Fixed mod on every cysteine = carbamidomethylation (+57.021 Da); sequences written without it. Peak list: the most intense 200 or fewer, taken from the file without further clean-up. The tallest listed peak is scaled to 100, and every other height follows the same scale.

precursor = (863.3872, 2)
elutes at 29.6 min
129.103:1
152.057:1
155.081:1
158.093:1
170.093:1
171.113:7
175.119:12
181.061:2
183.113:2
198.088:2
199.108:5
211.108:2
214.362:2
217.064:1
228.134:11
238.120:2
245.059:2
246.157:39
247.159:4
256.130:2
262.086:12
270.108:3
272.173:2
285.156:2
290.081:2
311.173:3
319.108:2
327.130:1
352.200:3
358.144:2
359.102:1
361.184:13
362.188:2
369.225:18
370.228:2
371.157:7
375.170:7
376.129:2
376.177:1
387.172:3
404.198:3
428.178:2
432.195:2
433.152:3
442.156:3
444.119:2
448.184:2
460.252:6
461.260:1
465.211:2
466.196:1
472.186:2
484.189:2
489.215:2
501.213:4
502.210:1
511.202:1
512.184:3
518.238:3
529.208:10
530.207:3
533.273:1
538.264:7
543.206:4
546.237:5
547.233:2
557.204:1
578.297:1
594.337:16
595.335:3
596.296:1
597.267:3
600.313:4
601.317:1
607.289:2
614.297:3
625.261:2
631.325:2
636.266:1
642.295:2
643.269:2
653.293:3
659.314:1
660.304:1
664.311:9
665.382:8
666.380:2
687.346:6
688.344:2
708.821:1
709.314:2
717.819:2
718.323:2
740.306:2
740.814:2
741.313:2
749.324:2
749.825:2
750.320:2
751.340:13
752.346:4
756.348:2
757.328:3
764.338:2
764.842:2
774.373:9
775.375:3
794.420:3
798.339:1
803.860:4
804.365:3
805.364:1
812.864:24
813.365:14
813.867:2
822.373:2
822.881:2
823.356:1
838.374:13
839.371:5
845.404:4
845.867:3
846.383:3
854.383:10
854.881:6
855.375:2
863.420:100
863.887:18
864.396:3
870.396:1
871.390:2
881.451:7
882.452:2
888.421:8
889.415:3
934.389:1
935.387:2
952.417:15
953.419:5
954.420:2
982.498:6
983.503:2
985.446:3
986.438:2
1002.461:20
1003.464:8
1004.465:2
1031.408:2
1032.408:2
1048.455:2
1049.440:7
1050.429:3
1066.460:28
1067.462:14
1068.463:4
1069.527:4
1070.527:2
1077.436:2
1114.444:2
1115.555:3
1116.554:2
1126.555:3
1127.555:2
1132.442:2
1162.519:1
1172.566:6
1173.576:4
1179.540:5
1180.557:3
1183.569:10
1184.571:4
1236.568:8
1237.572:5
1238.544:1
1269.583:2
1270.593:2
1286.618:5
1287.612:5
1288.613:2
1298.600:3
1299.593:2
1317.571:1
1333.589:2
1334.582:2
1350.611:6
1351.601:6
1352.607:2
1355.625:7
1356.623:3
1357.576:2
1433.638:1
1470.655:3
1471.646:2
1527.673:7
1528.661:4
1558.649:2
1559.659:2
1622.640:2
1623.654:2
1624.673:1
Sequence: TPGN(+0.98)GDGGSTSEAPQPPR (almost certain, 99%)
Modifications: deamidation on N4
Molecular formula: C69H108N22O30
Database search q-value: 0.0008
Residues whose order the peaks leave open: E12-A13, P14-Q15
Assigned peaks:
158.093 y(1)-NH3
171.113 a(2)
175.119 y(1)
199.108 b(2)
228.134 a(3)
238.120 b(3)-H2O
256.130 b(3)
270.108 int PGN(+0.98)
272.173 y(2)
327.130 int PGN(+0.98)G
352.200 y(3)-NH3
369.225 y(3)
370.228 y(3) 13C
371.157 b(4)
428.178 b(5)
442.156 int PGN(+0.98)GD
543.206 b(6)
594.337 y(5)
595.335 y(5) 13C
764.338 y(16)++
764.842 y(16)++ 13C
794.420 y(7)
803.860 y(17)-H2O++
804.365 y(17)-H2O++ 13C
812.864 y(17)++
813.365 y(17)++ 13C
813.867 y(17)++ 13C2
854.383 precursor-H2O++
854.881 precursor-H2O++ 13C
855.375 precursor-H2O++ 13C2
881.451 y(8)
882.452 y(8) 13C
982.498 y(9)
983.503 y(9) 13C
1069.527 y(10)
1070.527 y(10) 13C
1126.555 y(11)
1127.555 y(11) 13C
1132.442 b(13)
1183.569 y(12)
1184.571 y(12) 13C
1298.600 y(13)
1299.593 y(13) 13C
1355.625 y(14)
1356.623 y(14) 13C
1470.655 y(15)
1471.646 y(15) 13C
1527.673 y(16)

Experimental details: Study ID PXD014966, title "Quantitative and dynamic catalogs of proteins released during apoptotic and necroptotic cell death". The sample analysed here came from Homo sapiens. Recorded for this sample: time: 7 h; method: label-free. Proteolytic enzyme: trypsin. Ion dissociation was performed by HCD.